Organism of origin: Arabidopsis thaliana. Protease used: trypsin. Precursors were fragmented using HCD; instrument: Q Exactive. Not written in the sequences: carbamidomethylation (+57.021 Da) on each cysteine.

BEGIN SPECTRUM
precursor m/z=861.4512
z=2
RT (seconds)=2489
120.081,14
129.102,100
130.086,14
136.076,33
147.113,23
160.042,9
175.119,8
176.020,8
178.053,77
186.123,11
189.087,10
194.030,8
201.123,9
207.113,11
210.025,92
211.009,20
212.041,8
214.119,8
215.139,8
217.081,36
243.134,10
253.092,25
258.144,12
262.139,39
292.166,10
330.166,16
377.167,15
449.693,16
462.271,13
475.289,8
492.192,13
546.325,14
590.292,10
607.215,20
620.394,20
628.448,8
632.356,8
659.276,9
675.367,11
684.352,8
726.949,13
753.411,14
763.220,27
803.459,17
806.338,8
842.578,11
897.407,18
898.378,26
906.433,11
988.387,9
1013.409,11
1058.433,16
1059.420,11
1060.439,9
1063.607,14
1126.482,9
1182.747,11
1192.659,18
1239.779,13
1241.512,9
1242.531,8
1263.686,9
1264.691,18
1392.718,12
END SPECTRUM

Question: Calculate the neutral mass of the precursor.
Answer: In daltons, 1720.888, from (m/z − 1.00728) × 2.

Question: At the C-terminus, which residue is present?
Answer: Lysine, K.

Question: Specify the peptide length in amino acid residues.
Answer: 15 amino acid residues.

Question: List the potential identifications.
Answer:
* SELEAEFIKEAAKEK (99%)

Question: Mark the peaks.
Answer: y1 (147.113) | y4 (475.289) | y5 (546.325) | y6 (675.367) | y7 (803.459) | y9 (1063.607) | y10 (1192.659) | y11 (1263.686) | y11 2+ (632.356) | y12 (1392.718) | y13 2+ (753.411) | b2 (217.081) | b3 (330.166) | b6 (659.276) | y1-H2O (129.102) | y1-NH3 (130.086) | y2-H2O (258.144) | a2 (189.087) | imm F (120.081)

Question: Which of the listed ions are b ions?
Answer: b2, b3 and b6.

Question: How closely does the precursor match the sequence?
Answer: Error in ppm: -0.3 (calculated m/z 861.4514).

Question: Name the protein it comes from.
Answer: Phosphoserine aminotransferase 1, chloroplastic (PSAT1, Q96255), residues 375 to 389 (other genes whose proteins hold it: 5).

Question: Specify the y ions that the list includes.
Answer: y1, y4, y5, y6, y7, y9, y10, y11, y12 and y13.